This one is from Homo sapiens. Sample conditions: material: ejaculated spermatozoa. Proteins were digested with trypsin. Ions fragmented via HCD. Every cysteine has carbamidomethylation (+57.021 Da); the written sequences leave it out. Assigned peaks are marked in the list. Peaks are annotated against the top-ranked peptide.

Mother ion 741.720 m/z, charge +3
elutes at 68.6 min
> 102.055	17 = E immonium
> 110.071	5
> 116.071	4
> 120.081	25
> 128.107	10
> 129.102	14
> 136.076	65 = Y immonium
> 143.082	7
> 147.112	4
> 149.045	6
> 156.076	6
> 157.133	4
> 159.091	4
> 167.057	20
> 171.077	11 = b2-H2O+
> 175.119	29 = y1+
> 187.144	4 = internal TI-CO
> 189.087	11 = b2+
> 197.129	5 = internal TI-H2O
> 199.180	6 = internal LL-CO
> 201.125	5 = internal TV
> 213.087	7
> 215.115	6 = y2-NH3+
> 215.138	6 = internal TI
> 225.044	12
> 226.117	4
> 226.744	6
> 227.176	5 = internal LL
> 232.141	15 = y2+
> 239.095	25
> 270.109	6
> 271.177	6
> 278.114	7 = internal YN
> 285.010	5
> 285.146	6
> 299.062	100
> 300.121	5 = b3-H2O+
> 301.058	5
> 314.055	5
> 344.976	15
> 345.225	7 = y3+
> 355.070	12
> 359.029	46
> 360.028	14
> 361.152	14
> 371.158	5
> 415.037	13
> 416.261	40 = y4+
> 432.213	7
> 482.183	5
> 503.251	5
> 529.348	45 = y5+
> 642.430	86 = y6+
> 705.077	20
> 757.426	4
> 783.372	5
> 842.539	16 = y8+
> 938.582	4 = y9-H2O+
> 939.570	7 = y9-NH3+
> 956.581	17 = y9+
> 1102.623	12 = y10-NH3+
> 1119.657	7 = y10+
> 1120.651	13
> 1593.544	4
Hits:
1. STEGTETIEGVYNTVLLAIGR	99%
Molecular formula: C96H159N25O35 | Calculated mass: 2222.1430 Da | Share of listed intensity explained: 48% | Backbone bonds with an ion: 10 of 20 | Organism: Homo sapiens | Neutral mass: 2222.138 Da | Order taken from the database: S1-T2, E3-V11, T14-V15